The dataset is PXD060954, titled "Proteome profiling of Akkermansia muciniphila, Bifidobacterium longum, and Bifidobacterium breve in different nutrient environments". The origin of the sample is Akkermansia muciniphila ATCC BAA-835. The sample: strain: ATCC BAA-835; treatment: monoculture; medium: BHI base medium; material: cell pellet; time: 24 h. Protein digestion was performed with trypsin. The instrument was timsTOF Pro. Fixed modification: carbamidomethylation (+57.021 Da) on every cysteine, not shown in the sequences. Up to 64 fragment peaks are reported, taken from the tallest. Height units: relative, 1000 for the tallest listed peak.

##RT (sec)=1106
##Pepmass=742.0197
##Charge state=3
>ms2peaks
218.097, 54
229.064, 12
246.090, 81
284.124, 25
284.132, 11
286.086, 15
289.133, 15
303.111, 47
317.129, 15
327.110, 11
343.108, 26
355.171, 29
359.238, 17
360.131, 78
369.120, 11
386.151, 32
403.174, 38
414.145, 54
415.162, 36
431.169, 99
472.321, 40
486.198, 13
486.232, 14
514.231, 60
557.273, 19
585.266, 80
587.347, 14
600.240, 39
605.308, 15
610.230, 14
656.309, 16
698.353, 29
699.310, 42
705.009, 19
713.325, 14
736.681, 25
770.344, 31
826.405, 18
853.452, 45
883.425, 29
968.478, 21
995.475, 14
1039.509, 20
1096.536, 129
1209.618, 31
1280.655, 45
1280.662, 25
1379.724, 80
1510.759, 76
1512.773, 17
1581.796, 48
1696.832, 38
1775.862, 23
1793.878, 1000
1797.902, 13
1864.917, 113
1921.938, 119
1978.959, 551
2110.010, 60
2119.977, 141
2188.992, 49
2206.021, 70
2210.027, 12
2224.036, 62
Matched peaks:
- y3, 359.238
- y4, 472.321
- y5, 587.347
- y7, 853.452
- y8, 968.478
- y9, 1039.509
- y10, 1096.536
- y11, 1209.618
- y11++, 605.308
- y12, 1280.662
- y13, 1379.724
- y14, 1510.759
- y15, 1581.796
- y16, 1696.832
- y17, 1793.878
- y18, 1864.917
- y19, 1921.938
- y20, 1978.959
- y21, 2110.010
- b2, 246.090
- b3, 303.111
- b4, 360.131
- b5, 431.169
- y17-H2O, 1775.862
- b2-NH3, 229.064
- b3-NH3, 286.086
- b4-NH3, 343.108
- b5-NH3, 414.145
- a2, 218.097
- a5, 403.174
- prec, 2224.036
- internal APD, 284.124
- internal MGGA, 317.129
- internal PDAM, 415.162
- internal PDAMV, 514.231
- internal PDAMVA, 585.266
Candidates:
#1 NMGGAPDAMVAIGADHEDIAIR (0.99)
Molecular formula: C92H150N28O32S2; Theoretical neutral mass: 2223.0412 Da; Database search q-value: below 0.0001; Protein's organism: Akkermansia muciniphila